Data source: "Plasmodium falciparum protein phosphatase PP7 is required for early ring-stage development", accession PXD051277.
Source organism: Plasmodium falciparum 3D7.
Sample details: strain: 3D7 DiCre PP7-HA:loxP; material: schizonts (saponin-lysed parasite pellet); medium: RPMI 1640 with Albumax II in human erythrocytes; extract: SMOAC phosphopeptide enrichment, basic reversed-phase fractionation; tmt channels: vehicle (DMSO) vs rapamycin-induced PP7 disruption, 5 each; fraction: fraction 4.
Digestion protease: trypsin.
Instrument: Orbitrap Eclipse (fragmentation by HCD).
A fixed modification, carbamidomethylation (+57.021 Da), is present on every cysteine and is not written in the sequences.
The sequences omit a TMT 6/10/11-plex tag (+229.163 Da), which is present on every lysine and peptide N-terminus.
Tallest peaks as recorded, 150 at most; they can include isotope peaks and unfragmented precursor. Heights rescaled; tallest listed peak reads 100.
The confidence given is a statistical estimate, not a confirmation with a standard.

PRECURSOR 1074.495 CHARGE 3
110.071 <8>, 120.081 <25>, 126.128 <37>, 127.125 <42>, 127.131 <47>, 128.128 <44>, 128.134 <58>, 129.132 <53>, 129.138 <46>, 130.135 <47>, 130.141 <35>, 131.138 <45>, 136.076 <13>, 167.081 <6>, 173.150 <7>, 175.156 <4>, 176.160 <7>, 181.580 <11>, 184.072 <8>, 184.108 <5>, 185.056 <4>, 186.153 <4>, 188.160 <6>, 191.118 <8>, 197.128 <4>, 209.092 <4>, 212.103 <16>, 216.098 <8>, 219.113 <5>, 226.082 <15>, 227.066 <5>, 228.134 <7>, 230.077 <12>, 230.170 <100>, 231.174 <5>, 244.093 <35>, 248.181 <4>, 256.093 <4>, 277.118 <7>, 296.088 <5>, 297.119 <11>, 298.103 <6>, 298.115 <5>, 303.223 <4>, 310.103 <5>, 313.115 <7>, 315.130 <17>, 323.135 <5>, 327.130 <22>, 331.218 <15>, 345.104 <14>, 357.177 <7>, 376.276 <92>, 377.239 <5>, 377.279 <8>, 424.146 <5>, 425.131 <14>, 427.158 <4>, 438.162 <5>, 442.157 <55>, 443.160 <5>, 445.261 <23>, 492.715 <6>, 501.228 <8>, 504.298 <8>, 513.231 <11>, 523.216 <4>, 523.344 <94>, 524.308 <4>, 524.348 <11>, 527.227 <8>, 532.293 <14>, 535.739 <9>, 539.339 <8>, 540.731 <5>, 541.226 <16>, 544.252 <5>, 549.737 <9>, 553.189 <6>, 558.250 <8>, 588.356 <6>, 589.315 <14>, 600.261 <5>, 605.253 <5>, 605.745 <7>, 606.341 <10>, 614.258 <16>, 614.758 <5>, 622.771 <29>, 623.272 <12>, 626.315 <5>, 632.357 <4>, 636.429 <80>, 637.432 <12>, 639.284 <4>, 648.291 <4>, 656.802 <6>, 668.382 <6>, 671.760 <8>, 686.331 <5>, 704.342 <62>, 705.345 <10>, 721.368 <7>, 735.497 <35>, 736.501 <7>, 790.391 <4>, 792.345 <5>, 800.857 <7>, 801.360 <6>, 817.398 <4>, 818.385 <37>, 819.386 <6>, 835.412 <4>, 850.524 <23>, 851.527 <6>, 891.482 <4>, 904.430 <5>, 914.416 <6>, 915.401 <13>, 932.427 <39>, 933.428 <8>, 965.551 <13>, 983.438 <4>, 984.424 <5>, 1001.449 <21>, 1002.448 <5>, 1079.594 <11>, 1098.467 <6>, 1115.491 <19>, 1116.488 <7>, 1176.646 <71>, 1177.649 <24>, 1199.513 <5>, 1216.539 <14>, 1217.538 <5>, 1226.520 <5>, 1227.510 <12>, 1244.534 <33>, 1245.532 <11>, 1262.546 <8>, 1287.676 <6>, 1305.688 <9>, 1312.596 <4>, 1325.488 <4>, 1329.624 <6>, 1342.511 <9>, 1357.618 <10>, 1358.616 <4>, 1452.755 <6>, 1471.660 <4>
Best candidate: TNSGDNNS(ph)NEINEAFEPNDDVLFK - near certain, 99%
Modified residues: phosphorylation on S8 | Elemental formula: C128[13C]8H208N33[15N]2O53P | Share of listed intensity explained: 78% | Taxon: Plasmodium falciparum | Stretches of unproven order: S8-E10, I11-A14
Peak annotations: 120.08: imm(F), 126.13: tag reporter, 127.13: tag reporter, 127.13: tag reporter, 128.13: tag reporter, 128.13: tag reporter, 129.13: tag reporter, 129.14: tag reporter, 130.14: tag reporter, 130.14: tag reporter, 131.14: tag reporter, 184.11: int. PN-28, 191.12: int. AF-28, 212.10: int. PN, 216.10: int. NE-28, 219.11: int. AF, 226.08: int. NE-18, 228.13: int. IN, 230.08: int. DN, 230.17: intact tag, 231.17: intact tag isotope, 244.09: int. NE, 277.12: int. FE, 297.12: int. NEA-18, 303.22: a1, 315.13: int. NEA, 327.13: int. PND, 331.22: b1, 345.10: int. NDD, 357.18: int. NEI, 376.28: y1, 377.28: y1 isotope, 442.16: int. PNDD, 443.16: int. PNDD isotope, 445.26: b2, 504.30: a3, 523.34: y2, 524.35: y2 isotope, 532.29: b3, 541.23: int. PNDDV, 589.32: b4, 636.43: y3, 637.43: y3 isotope, 686.33: b5-18, 704.34: b5, 705.35: b5 isotope, 735.50: y4, 736.50: y4 isotope, 790.39: a6, 818.39: b6, 819.39: b6 isotope, 850.52: y5, 851.53: y5 isotope, 904.43: a7, 914.42: b7-18, 915.40: b7-17, 932.43: b7, 933.43: b7 isotope, 965.55: y6, 1001.45: b8-98, 1002.45: b8-98 isotope, 1079.59: y7, 1115.49: b9-98, 1116.49: b9-98 isotope, 1176.65: y8, 1177.65: y8 isotope, 1244.53: b10-98, 1245.53: b10-98 isotope, 1287.68: y9-18, 1305.69: y9, 1325.49: b10-17, 1342.51: b10, 1357.62: b11-98, 1358.62: b11-98 isotope, 1452.76: y10, 1471.66: b12-98